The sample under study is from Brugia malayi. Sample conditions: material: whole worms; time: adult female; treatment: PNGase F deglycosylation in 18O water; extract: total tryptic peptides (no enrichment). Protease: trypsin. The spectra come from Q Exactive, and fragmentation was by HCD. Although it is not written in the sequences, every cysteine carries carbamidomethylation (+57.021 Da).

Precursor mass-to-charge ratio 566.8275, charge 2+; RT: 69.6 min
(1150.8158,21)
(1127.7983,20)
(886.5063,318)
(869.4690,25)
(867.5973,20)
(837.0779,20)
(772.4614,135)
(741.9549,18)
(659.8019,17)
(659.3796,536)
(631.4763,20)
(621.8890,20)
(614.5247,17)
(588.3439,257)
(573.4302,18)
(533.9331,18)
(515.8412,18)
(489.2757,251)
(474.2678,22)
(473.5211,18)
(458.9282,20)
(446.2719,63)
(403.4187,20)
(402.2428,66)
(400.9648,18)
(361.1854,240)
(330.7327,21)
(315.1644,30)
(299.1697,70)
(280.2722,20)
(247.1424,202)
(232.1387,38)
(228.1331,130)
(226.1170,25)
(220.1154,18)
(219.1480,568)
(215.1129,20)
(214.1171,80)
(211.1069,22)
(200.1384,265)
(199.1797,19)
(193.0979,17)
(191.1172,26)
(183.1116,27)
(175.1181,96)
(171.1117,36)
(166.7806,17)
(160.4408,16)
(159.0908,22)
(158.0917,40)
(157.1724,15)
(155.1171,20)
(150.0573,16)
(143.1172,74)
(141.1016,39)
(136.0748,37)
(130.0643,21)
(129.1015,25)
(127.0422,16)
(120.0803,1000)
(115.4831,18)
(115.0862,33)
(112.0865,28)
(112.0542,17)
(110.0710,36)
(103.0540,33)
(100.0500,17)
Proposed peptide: FVNIAVSGIGR [0.99]
PTMs: none
Molecular formula: C51H85N15O14
Explained intensity: 83%
From protein: 40S ribosomal protein S30 (bma-rps-30, A0A1U7F3P3)
Neutral mass: 1131.640 Da
Order not shown by the fragments: F1-V2, G8-I9
Matched peaks: 175.1181 is y1; 232.1387 is y2; 402.2428 is y4; 489.2757 is y5; 588.3439 is y6; 659.3796 is y7; 772.4614 is y8; 886.5063 is y9; 247.1424 is b2; 361.1854 is b3; 474.2678 is b4; 158.0917 is y1-NH3; 215.1129 is y2-NH3; 219.1480 is a2; 446.2719 is a4; 143.1172 is int(AV-CO); 171.1117 is int(AV); 200.1384 is int(NI-CO); 214.1171 is int(VN); 228.1331 is int(NI); 299.1697 is int(NIA); 315.1644 is int(AVSG); 112.0865 is R-NH3 immonium; 120.0803 is F immonium